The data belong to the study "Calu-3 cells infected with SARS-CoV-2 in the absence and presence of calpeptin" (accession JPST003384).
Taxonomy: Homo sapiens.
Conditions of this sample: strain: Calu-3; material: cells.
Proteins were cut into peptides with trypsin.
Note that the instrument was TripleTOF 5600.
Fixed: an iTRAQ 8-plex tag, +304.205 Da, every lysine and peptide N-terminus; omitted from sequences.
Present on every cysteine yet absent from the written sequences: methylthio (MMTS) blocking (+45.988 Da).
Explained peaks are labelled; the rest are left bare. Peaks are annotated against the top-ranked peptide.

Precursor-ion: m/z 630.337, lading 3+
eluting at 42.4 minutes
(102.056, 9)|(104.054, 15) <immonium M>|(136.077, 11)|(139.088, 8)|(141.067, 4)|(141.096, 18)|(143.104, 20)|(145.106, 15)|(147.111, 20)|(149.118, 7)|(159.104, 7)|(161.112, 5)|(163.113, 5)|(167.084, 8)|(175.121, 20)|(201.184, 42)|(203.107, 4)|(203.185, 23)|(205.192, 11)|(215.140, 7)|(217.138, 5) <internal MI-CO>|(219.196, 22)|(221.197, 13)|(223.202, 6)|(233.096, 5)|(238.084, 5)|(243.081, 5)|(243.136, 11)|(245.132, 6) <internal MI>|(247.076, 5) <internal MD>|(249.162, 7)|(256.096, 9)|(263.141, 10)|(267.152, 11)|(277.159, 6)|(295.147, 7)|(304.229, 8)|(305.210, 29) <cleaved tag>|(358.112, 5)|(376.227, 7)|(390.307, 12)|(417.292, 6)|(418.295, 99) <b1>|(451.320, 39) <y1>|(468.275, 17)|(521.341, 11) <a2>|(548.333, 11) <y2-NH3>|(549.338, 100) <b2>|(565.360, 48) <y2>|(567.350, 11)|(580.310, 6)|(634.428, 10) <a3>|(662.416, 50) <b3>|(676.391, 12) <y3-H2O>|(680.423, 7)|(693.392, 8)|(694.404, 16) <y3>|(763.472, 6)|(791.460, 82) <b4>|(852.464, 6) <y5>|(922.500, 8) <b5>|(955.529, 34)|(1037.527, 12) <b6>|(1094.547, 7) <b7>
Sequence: LMIEMDGTENK [secure]
Molecular formula: C66[13C]14H137N19[15N]2O26S2
Theoretical neutral mass: 1887.9895 Da
Cleavages seen: 10 of 10
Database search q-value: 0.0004
Organism: Homo sapiens
Neutral mass: 1887.989 Da
Order taken from the database: none